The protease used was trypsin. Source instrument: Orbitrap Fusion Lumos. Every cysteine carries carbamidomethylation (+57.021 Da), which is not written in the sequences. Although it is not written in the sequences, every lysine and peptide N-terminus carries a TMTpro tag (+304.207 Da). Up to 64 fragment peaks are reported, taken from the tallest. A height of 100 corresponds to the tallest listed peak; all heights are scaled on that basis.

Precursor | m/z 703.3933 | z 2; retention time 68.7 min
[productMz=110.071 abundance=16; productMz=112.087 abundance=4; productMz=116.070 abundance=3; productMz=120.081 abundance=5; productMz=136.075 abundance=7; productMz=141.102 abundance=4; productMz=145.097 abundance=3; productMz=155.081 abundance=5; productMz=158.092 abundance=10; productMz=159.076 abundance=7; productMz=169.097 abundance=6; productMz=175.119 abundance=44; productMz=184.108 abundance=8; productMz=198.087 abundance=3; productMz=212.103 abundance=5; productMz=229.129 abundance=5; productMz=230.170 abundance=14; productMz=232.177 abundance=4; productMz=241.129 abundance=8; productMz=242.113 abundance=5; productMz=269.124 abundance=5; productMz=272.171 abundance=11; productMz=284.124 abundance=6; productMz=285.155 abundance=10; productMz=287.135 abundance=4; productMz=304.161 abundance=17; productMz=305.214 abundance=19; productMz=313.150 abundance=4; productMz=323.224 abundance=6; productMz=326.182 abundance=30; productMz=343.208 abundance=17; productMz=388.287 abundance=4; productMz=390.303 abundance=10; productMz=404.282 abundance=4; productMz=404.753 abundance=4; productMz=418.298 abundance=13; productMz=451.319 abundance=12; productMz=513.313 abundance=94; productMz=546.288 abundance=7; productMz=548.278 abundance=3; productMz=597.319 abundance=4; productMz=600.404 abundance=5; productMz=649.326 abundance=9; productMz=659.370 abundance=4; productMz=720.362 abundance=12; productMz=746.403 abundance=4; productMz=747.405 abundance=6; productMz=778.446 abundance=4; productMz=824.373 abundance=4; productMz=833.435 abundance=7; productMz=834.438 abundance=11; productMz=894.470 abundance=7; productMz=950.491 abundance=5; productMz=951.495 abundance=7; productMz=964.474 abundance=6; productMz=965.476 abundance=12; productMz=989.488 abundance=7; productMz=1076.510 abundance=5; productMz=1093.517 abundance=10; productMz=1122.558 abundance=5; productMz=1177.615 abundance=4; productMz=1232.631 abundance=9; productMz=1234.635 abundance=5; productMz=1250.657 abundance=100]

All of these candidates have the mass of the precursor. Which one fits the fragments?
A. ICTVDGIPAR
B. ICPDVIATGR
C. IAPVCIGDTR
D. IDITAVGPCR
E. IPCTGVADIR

A, ICTVDGIPAR. Number of matched b and y ions: 6 for A, 2 for B, 2 for C, 2 for D and 3 for E.

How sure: 0.99
Peak identities: 175.119: y1 | 343.208: y3 | 513.313: y5 | 418.298: b1 | 778.446: b4 | 950.491: b6 | 158.092: y1-NH3 | 229.129: y2-NH3 | 326.182: y3-NH3 | 390.303: a1 | 112.087: imm. R-NH3 | 305.214: whole tag